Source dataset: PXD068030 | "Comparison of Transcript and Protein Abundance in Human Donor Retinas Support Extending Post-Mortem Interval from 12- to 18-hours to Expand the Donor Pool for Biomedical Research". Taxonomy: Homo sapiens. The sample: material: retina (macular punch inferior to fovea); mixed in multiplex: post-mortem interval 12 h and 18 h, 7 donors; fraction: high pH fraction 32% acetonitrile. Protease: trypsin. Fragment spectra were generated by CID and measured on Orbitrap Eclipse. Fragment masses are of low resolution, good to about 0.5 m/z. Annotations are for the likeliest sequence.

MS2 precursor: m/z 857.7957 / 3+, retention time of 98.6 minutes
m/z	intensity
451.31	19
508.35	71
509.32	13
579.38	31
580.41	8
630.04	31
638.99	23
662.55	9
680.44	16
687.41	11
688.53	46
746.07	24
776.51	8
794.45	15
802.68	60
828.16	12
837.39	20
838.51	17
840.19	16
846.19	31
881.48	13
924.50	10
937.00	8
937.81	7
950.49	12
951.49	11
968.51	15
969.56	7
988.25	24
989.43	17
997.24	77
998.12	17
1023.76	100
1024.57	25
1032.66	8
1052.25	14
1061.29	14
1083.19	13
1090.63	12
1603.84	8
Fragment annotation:
  451.31 y1
  508.35 y2
  579.38 y3
  680.44 y4
  794.45 y5
  881.48 y6
  968.51 y7
  1090.63 b7
  638.99 b8++
  688.53 b9++
  746.07 b10++
  1603.84 b11
  802.68 b11++
  846.19 b12++
  997.24 b15++
  1061.29 b17++
  776.51 y5-H2O
  950.49 y7-H2O
  988.25 b15-H2O++
  1023.76 b16-H2O++
  1052.25 b17-H2O++
  837.39 b12-H2O++ or b12-NH3++
  509.32 y2 13C
  580.41 y3 13C
  969.56 y7 13C
Rank 1: [TMTpro]-WLNAAETWVDISSNTAGK[TMTpro]
Certainty: 99%
Elemental formula: C103[13C]14H181N25[15N]4O35; Bond coverage: 11 of 17; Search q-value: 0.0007; Taxon: Homo sapiens; Specificity: one end was not made by the enzyme